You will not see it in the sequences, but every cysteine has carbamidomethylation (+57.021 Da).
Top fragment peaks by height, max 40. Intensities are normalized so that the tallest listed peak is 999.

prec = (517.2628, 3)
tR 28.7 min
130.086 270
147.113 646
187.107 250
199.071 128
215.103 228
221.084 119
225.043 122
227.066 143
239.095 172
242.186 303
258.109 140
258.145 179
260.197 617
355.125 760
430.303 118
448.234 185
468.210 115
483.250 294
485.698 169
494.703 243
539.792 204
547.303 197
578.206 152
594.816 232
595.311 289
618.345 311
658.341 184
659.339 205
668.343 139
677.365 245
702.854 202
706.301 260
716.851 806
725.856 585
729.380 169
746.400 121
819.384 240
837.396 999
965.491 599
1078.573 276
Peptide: VS[+27.9949]EQLKCCSGILK
Estimated confidence: probable, 85%
Alternative assignments: other [unlikely, 15%]
Molecular formula: C64H112N18O22S2
Monoisotopic mass: 1548.7640 Da
Mass error: +1.7 ppm
Explained intensity: 68%
Organism: Homo sapiens
Measured neutral mass: 1548.767 Da
Order taken from the database: E3-Q4, C8-S9, G10-I11
Marked peaks:
y7 837.396
y12-H2O^2 716.851
y1 147.113
y2 260.197
y8 965.491
y12^2 725.856
y2-H2O 242.186
y8^2 483.250
y10-NH3^2 595.311
y9 1078.573
y1-NH3 130.086
a2 187.107
y6 677.365
y7-H2O 819.384
y10-H2O^2 594.816
b2 215.103
y11-H2O^2 659.339
y9^2 539.792
internal SGI 258.145
internal EQ 258.109
y11^2 668.343
y4 430.303

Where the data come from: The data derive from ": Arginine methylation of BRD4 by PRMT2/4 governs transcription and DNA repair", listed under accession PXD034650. The sample analysed here came from Homo sapiens. Sample details: strain: HEK293T; material: Myc-BRD4 immunoprecipitate gel band; genotype: overexpression of Myc-BRD4. The proteins had been digested by trypsin. Note that the data were acquired on Orbitrap Fusion Lumos with HCD fragmentation.